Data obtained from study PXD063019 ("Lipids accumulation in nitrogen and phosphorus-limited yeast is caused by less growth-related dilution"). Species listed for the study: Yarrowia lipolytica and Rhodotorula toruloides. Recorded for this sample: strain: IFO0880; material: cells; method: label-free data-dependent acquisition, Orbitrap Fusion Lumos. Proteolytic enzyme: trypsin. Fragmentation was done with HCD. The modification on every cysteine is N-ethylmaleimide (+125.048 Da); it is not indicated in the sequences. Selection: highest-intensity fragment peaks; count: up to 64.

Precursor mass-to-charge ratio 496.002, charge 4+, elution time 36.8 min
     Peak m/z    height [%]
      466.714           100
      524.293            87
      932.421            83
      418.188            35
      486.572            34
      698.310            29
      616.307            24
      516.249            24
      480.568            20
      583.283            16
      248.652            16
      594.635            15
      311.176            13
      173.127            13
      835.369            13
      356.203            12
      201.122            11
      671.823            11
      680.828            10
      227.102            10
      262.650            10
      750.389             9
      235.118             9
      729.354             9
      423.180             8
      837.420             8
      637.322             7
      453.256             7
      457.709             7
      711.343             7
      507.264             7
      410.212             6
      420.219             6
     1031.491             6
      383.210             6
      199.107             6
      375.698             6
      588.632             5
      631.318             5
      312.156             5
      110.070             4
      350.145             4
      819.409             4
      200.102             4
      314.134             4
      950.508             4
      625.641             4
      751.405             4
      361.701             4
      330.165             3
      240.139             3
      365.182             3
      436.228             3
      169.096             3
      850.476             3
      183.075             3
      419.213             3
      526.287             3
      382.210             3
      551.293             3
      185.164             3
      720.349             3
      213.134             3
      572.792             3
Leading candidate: AQRPAPESIVPHDYSASR
Chance of being right: 0.99
Runners-up: none
PTMs: none | Formula: C85H133N27O28 | Explained intensity: 88% | Backbone bonds with an ion: 14 of 17 | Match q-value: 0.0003 | Order not fixed by the main ion series: S15-R18
What each peak is: y4+ (420.22), y5+ (583.28), y6+ (698.31), y7+ (835.37), y7++ (418.19), y8+ (932.42), y8++ (466.71), y9+ (1031.49), y9++ (516.25), y10++ (572.79), y11++ (616.31), y12++ (680.83), y13++ (729.35), y13+++ (486.57), y16+++ (594.64), y17+++ (637.32), b2+ (200.10), b3+ (356.20), b4+ (453.26), b5+ (524.29), b5++ (262.65), b6++ (311.18), b7+ (750.39), b7++ (375.70), b8+ (837.42), b8++ (419.21), b9+ (950.51), y8-H2O++ (457.71), y12-H2O++ (671.82), y13-H2O++ (720.35), b2-NH3+ (183.08), b4-NH3+ (436.23), b5-NH3+ (507.26), b8-H2O+ (819.41), b8-H2O++ (410.21), PA internal (169.10), SI-CO internal (173.13), PE-CO internal (199.11), SI internal (201.12), PE internal (227.10), PH internal (235.12), ESI-H2O internal (312.16), PES internal (314.13), ESI internal (330.17), PHD internal (350.15), PESIV internal (526.29), imm(H) (110.07)